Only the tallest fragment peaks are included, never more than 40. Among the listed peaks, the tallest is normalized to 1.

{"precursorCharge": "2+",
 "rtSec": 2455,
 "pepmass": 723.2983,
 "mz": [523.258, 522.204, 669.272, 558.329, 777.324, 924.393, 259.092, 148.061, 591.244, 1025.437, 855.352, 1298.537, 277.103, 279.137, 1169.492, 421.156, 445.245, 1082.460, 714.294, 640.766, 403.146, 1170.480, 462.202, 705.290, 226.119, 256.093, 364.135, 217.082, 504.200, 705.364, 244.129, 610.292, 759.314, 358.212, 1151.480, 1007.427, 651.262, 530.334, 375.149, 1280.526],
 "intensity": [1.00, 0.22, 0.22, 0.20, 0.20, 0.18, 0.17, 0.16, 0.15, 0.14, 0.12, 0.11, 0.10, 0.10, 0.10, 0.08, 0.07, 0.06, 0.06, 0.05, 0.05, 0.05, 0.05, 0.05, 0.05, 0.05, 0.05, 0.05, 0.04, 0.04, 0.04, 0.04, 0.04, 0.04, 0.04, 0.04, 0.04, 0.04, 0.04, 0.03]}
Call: DKSMEWFTGSEE - 0.99
Cleavages seen: 9 of 11 | Neutral mass: 1444.582 Da | Order taken from the database: D1-K2, S3-M4
Fragment ions: [(148.061, "y1"), (277.103, "y2"), (364.135, "y3"), (421.156, "y4"), (522.204, "y5"), (669.272, "y6"), (855.352, "y7"), (244.129, "b2"), (462.202, "b4"), (591.244, "b5"), (777.324, "b6"), (924.393, "b7"), (1025.437, "b8"), (1082.460, "b9"), (1169.492, "b10"), (1298.537, "b11"), (259.092, "y2-H2O"), (403.146, "y4-H2O"), (651.262, "y6-H2O"), (226.119, "b2-H2O"), (759.314, "b6-H2O"), (1007.427, "b8-H2O"), (1151.480, "b10-H2O"), (1280.526, "b11-H2O"), (640.766, "b11-H2O 2+"), (714.294, "p-H2O 2+"), (217.082, "int. SE"), (375.149, "int. TGSE")]

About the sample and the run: Sample conditions: run type: standard. Precursors were fragmented using HCD. The sample consists of synthetic peptides.